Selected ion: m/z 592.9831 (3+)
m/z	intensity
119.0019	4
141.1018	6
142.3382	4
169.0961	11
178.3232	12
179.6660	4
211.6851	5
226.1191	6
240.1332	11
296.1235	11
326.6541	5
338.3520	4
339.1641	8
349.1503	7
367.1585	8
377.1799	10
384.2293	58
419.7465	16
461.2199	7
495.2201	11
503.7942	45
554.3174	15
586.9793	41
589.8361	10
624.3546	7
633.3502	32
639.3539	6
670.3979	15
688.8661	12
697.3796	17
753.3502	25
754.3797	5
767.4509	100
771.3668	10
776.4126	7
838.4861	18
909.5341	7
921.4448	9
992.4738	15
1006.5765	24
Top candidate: QPSAQSATPAAPAARPQK (confident)
Elemental formula: C75H125N25O25 | Monoisotopic mass: 1775.9278 Da | Error: -0.2 ppm | Share of listed intensity explained: 87% | Backbone bonds with an ion: 10 of 17 | Protein match: RNA pol II accessory factor, Cdc73 family-domain containing protein (FGENESH: predicted gene_15.227, A0A0K3CRG5) | Protein positions: 241-258 | Organism: Rhodotorula toruloides | Observed mass: 1775.927 Da | Stretches of unproven order: Q1-P2, S3-A4, A13-K18
Interpreted peaks: y7 767.4509; y7^2+ 384.2293; y10^2+ 503.7942; precursor-18^3+ 586.9793; y13^2+ 633.3502; b8-18 753.3502; y10 1006.5765; y8 838.4861; y14^2+ 697.3796; y8^2+ 419.7465; y6 670.3979; y11^2+ 554.3174; b11-18 992.4738; y14-17^2+ 688.8661; b5-17 495.2201; int(PAA) 240.1332; int(PA) 169.0961; b3-17 296.1235; b8 771.3668; y12^2+ 589.8361; b10-18 921.4448; b4-17 367.1585; y9 909.5341; y13-18^2+ 624.3546; y16^2+ 776.4126; int(PA-28) 141.1018; b2 226.1191

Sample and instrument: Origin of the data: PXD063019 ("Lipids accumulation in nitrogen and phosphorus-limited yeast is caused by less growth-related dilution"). The study's record names Yarrowia lipolytica and Rhodotorula toruloides. Experimental condition: strain: IFO0880; material: cells; method: label-free data-dependent acquisition, Orbitrap Fusion Lumos. The proteins had been digested by trypsin. Fragment ions were generated by HCD.